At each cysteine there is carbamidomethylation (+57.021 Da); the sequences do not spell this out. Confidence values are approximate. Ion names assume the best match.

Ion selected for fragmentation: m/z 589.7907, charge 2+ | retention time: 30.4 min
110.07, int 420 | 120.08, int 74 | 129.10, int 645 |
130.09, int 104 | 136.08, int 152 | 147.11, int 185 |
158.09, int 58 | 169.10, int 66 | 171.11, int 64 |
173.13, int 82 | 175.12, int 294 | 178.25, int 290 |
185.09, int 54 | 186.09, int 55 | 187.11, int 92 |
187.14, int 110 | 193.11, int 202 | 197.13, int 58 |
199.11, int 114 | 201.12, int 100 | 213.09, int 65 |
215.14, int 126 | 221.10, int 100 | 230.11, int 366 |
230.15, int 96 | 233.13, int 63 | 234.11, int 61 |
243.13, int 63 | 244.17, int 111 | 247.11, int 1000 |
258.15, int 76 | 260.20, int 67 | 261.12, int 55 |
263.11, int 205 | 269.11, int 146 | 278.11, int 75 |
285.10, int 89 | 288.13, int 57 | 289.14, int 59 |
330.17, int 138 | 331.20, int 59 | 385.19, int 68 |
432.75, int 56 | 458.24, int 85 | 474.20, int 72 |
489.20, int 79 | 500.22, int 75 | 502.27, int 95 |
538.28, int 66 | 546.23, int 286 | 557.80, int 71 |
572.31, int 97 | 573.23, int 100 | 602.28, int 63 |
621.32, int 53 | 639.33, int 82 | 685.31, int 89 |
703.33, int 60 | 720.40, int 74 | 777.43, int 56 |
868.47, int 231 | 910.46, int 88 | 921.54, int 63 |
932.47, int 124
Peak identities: 247.11: y2, 285.10: b2, 489.20: b4, 602.28: b5, 703.33: b6, 932.47: b8, 221.10: b2-CH4SO, 639.33: b6-CH4SO, 685.31: b6-H2O, 557.80: p-CH4SO^2+, 331.20: TTK internal, 110.07: Imm-H, 120.08: Imm-F
Peptide: HM[+15.9949]GFLTTKPM
Probability: 98%
Modified residues: oxidation on M2
Formula: C52H83N13O14S2
Calculated monoisotopic mass: 1177.5624 Da

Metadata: The sample was obtained from Moorella thermoacetica ATCC 39073. Conditions of this sample: strain: ATCC 39073. The protein sample was treated with trypsin for digestion. Measured on Orbitrap Fusion Lumos (HCD).